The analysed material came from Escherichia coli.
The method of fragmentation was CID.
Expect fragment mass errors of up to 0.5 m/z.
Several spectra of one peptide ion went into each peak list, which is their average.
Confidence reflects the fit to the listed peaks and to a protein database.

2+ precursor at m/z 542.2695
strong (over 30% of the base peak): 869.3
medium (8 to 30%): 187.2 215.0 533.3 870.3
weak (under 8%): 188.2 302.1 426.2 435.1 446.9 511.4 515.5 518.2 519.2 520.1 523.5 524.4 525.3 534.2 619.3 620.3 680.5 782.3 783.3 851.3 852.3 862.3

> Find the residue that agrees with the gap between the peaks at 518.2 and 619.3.
The separation is 101.1, consistent with threonine (T) at residue mass 101.0.

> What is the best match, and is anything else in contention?
TISYTNEAGK
Reliability: 0.99

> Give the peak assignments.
{"869.3": "y8", "870.3": "y8 13C", "533.3": "prec-18^2", "187.2": "a2", "215.0": "b2", "782.3": "y7", "619.3": "y6", "426.2": "y8-18^2", "851.3": "y8-18", "518.2": "y5", "435.1": "y8^2", "302.1": "b3", "783.3": "y7 13C", "620.3": "y6 13C", "862.3": "b8-18", "519.2": "y5 13C"}